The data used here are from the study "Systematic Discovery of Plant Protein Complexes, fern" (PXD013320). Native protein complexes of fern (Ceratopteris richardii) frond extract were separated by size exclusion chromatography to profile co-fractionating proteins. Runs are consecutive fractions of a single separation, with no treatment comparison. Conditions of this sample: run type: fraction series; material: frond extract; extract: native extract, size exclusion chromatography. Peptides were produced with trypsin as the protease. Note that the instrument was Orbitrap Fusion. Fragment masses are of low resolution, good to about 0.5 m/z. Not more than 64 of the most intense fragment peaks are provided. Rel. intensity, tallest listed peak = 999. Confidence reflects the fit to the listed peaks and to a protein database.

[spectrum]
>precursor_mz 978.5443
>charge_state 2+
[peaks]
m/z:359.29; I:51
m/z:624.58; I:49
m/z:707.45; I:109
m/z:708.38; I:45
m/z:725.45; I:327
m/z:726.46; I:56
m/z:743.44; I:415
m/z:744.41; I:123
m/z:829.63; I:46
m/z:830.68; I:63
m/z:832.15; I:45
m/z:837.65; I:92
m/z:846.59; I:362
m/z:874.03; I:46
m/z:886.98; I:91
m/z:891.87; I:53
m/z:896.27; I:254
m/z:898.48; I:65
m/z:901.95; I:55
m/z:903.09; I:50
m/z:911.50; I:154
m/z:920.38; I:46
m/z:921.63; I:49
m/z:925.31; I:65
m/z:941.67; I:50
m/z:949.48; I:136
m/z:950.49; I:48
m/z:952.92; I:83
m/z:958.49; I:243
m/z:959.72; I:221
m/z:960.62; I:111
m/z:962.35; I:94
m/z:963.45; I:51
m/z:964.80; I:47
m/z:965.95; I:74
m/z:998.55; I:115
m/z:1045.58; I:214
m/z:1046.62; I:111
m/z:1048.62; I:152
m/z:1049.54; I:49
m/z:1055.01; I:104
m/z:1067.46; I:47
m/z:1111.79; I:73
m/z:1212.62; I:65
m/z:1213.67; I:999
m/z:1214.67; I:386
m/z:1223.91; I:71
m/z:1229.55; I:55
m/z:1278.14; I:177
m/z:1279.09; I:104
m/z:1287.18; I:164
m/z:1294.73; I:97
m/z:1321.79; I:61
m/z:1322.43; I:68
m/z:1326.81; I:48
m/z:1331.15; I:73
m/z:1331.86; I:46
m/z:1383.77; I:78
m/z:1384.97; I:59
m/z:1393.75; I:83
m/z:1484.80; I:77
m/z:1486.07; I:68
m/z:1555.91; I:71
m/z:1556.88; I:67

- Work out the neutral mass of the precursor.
  1955.074 Da [(m/z − 1.00728) × 2].

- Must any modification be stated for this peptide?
  Nope.

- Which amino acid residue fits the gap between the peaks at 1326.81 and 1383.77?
  Delta = 56.96; match: glycine (G) (residue mass 57.02).

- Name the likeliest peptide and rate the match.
  #1 TSVIATGLPASPGAAVGQIVF (99%)

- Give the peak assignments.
  - b8-H2O, 725.45
- b8, 743.44
- b8 isotope, 744.41
- b10, 911.50
- y10, 958.49
- b11, 998.55
- y11, 1045.58
- y11 isotope, 1046.62
- y13, 1213.67
- y13 isotope, 1214.67
- b15, 1294.73
- y14, 1326.81
- y15, 1383.77
- y15 isotope, 1384.97
- b16, 1393.75
- y16, 1484.80
- y17, 1555.91
- y17 isotope, 1556.88

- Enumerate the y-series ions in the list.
  y10, y11, y13, y14, y15, y16 and y17.

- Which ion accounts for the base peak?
  m/z 1213.67 represents y13, namely the last 13 residues (PASPGAAVGQIVF), charge 1+.

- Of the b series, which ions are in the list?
  b8, b10, b11, b15 and b16.

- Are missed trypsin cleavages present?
  None.